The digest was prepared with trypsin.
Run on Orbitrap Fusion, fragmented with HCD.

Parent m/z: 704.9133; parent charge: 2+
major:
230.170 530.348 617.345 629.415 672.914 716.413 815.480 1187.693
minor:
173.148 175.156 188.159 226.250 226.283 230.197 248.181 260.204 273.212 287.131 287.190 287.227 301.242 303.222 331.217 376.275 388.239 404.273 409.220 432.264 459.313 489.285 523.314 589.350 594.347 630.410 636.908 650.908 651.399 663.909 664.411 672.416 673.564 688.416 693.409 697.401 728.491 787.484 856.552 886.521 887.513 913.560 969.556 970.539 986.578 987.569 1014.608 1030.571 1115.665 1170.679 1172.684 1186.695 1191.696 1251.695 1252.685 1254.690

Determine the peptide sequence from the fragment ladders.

The precursor at m/z 704.9133 with charge 2+ has a neutral mass of 1407.812 Da.

y ladder from the C-terminus, baseline water + proton = 19.018:
y1 376.275: +357.257 = K(+229.16)
y2 523.314: +147.039 = M(+15.99)
y3 594.347: +71.033 = A
y4 693.409: +99.062 = V
How far from the last y ion to MH+? 715.41 = a stretch that the mass alone does not identify

From the N-terminus, the b series, with one proton (1.007) as its origin:
b1 331.217: +330.210 = T with the terminal +229.16
b2 432.264: +101.047 = T
b3 489.285: +57.021 = G
b4 617.345: +128.060 = Q
b5 716.413: +99.068 = V
b6 815.480: +99.067 = V
b7 886.521: +71.041 = A
Last b -> MH+ - H2O (whole peptide): 504.29 = a mass that would fit K(+229.16) + M(+15.99)

The peptide (tmt)-TTGQVVAM(ox)K(tmt) is the match, with a theoretical mass of 1407.816 Da.

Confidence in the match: very strong
Ion assignments: 230.170: tag ion | 303.222: a1 | 331.217: b1 | 376.275: y1 | 404.273: a2 | 432.264: b2 | 459.313: y2-CH4SO | 489.285: b3 | 523.314: y2 | 530.348: y3-CH4SO | 589.350: a4 | 594.347: y3 | 617.345: b4 | 629.415: y4-CH4SO | 672.914: precursor-CH4SO 2+ | 688.416: a5 | 693.409: y4 | 716.413: b5 | 787.484: a6 | 815.480: b6 | 886.521: b7 | 913.560: y7-CH4SO | 969.556: b8-CH4SO | 1014.608: y8-CH4SO